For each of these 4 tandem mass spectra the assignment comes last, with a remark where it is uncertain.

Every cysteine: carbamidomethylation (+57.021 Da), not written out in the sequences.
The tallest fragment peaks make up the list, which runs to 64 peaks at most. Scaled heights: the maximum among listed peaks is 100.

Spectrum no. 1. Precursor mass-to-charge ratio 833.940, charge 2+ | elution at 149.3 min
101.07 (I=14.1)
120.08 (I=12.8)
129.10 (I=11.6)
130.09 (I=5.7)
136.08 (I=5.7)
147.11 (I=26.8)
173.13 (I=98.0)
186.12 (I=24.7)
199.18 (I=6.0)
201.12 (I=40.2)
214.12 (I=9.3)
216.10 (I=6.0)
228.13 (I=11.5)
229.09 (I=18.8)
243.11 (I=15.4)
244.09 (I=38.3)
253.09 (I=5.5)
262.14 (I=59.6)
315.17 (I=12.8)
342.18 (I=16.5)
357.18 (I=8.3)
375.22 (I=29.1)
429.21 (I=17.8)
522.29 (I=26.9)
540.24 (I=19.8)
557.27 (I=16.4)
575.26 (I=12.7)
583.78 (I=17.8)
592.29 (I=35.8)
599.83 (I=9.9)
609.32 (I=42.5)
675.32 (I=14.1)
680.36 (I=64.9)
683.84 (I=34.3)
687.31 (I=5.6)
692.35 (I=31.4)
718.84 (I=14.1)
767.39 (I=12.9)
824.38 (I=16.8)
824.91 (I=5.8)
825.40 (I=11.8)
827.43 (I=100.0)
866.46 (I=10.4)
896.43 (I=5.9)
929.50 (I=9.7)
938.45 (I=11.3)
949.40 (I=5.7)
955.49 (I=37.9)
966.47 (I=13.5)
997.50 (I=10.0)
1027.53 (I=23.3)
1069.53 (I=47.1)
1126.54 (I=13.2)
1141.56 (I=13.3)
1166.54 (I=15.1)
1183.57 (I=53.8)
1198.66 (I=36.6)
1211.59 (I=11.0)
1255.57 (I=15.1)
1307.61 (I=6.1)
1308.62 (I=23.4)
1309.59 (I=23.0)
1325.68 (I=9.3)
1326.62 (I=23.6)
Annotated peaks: 147.11 y1, 262.14 y2, 375.22 y3, 522.29 y4, 609.32 y5, 680.36 y6, 827.43 y7, 955.49 y8, 1069.53 y9, 1183.57 y10, 592.29 y10^2, 692.35 y12^2, 129.10 y1-18, 130.09 y1-17, 938.45 y8-17, 1166.54 y10-17, 583.78 y10-17^2, 683.84 y12-17^2, 173.13 SL-28 internal, 201.12 SL internal, 228.13 LN internal, 229.09 NN internal, 243.11 NQ internal, 315.17 SLN internal, 342.18 LNN internal, 429.21 SLNN internal, 101.07 Q immonium, 120.08 F immonium
Matches:
1. [Acetyl]-IKSLNNQFASFIDK 80%
2. IK[Acetyl]SLNNQFASFIDK 10%
From protein: Keratin, type II cytoskeletal 1 (KRT1, P04264)
Precursor neutral mass: 1665.865 Da

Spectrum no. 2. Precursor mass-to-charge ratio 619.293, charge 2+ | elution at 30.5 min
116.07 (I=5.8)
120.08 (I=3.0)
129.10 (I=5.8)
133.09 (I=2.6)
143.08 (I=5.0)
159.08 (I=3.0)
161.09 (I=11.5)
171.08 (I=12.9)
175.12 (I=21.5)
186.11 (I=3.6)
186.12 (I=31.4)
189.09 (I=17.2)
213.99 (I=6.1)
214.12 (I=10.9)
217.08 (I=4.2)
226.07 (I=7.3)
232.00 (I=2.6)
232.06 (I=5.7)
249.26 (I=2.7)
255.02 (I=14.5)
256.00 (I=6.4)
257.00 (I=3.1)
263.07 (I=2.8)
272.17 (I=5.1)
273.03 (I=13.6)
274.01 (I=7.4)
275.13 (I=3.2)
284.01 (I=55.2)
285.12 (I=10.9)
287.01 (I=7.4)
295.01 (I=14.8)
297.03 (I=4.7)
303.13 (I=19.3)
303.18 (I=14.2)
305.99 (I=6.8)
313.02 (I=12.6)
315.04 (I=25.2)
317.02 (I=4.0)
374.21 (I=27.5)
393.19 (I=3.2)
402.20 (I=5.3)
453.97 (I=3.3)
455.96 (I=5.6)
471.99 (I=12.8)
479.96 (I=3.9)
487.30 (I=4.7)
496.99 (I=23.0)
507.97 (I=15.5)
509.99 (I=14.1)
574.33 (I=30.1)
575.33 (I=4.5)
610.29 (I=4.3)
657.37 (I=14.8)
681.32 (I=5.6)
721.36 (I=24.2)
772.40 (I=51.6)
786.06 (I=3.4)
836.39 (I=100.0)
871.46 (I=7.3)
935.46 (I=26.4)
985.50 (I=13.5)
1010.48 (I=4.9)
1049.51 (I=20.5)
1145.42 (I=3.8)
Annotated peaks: 175.12 y1, 303.18 y2, 374.21 y3, 487.30 y4, 574.33 y5, 721.36 y6, 836.39 y7, 935.46 y8, 1049.51 y9, 189.09 b2, 303.13 b3, 402.20 b4, 657.37 y6-64, 772.40 y7-64, 871.46 y8-64, 985.50 y9-64, 171.08 b2-18, 285.12 b3-18, 161.09 a2, 275.13 a3, 610.29 precursor-18^2, 186.12 NV-28 internal, 214.12 NV internal, 263.07 DM[Oxidation] internal
Matches:
1. STNVDM[Oxidation]SLAQR 99%
From protein: Annexin A11 (ANXA11, P50995)
Precursor neutral mass: 1236.571 Da

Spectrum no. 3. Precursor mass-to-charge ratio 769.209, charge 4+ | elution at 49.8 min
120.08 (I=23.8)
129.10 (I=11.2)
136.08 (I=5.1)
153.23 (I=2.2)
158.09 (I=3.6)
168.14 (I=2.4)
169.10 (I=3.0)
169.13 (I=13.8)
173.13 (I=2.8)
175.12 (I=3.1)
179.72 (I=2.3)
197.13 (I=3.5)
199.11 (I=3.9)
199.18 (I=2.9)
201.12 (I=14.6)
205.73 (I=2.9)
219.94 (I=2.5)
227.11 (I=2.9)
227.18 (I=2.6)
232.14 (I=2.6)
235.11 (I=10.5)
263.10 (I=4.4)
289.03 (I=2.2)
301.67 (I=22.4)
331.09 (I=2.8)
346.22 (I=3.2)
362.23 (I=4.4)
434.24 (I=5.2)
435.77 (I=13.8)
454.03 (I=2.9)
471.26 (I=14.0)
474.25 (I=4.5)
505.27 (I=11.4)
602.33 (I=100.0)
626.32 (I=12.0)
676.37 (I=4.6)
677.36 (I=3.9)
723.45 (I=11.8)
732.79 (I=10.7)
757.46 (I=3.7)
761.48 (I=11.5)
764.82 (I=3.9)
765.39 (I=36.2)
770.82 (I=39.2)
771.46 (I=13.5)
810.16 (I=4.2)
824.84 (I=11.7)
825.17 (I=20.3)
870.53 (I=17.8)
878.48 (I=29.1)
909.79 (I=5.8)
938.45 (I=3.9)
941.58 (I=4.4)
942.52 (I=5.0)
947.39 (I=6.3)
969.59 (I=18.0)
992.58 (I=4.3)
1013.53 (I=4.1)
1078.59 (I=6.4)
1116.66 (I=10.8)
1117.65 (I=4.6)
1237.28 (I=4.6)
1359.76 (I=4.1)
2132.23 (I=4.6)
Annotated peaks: 175.12 y1, 232.14 y2, 434.24 y4, 505.27 y5, 602.33 y6, 301.67 y6^2, 765.39 y7, 878.48 y8, 1078.59 y10, 197.13 b2, 723.45 b7, 362.23 b7^2, 870.53 b8, 435.77 b8^2, 969.59 b9, 1116.66 b10, 732.79 b20^3, 824.84 b22^3, 158.09 y1-17, 169.13 a2, 169.10 PA internal, 173.13 VT-28 internal, 199.18 IL-28 internal, 201.12 VT internal, 227.18 IL internal, 346.22 VVF internal, 120.08 F immonium, 136.08 Y immonium, 825.17 b22^3 isotope
Matches:
1. PVTARVVFVFGPDKKLKLSILYPATTGR 90%
From protein: Peroxiredoxin-6 (PRDX6, P30041)
Precursor neutral mass: 3072.807 Da

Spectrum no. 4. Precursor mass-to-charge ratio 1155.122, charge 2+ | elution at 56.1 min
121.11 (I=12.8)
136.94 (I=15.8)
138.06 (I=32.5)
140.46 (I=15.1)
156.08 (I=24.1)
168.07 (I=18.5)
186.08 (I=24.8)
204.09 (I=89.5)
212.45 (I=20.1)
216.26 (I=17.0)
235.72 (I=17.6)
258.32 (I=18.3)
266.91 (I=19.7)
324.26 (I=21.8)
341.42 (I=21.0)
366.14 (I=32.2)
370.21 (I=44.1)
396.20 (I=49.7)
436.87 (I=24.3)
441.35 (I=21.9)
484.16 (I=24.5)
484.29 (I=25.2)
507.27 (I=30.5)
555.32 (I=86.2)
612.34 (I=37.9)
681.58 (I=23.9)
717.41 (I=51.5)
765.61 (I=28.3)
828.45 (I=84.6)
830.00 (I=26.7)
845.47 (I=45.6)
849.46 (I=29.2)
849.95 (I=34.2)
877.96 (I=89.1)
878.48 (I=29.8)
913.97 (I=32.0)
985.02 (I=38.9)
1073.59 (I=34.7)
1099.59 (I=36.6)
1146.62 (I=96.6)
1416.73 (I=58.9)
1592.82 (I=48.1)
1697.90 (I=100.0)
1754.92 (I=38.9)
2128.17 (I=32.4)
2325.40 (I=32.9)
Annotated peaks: 156.08 y1, 370.21 y3, 507.27 y4, 717.41 y6, 845.47 y7, 1073.59 y9, 1416.73 y12, 1697.90 y15, 849.46 y15^2, 1754.92 y16, 877.96 y16^2, 484.29 b5, 555.32 b6, 612.34 b7, 1592.82 b16, 828.45 y7-17, 1146.62 precursor-17^2
Matches:
1. VLEAAAGPALEDVLDQPLHTLH 90%
From protein: Interferon lambda-1 (IFNL1, Q8IU54)
Precursor neutral mass: 2308.229 Da

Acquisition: This sample is of Homo sapiens origin. Peptide fragmentation: HCD.